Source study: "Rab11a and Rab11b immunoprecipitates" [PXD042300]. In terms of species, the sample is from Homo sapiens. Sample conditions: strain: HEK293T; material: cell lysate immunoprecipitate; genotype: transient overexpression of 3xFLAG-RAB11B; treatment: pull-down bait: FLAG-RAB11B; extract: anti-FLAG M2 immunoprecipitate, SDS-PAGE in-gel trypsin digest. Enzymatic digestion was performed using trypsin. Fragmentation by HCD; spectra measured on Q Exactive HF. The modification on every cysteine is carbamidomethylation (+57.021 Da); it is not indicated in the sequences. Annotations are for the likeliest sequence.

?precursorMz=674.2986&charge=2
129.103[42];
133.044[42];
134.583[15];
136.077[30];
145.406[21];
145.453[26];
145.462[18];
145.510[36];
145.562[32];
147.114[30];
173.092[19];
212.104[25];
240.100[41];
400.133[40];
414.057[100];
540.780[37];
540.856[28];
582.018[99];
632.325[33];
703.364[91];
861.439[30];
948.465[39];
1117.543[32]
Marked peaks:
ion	m/z
y1	147.114
y5	632.325
y6	703.364
y8	861.439
y9	948.465
b2	240.100
b3	400.133
y1-H2O	129.103
a2	212.104
imm C(cam)	133.044
ID: [-17.0265]-QQCSSAAEDLQK (99%)
Elemental formula: C53H86N16O23S; Theoretical neutral mass: 1346.5772 Da; Backbone bonds with an ion: 6 of 11; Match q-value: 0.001; Protein: EVI5-like protein (EVI5L, Q96CN4); Protein's organism: Homo sapiens; Neutral mass: 1346.583 Da; Order not shown by the fragments: Q1-Q2, S5-A6, E8-Q11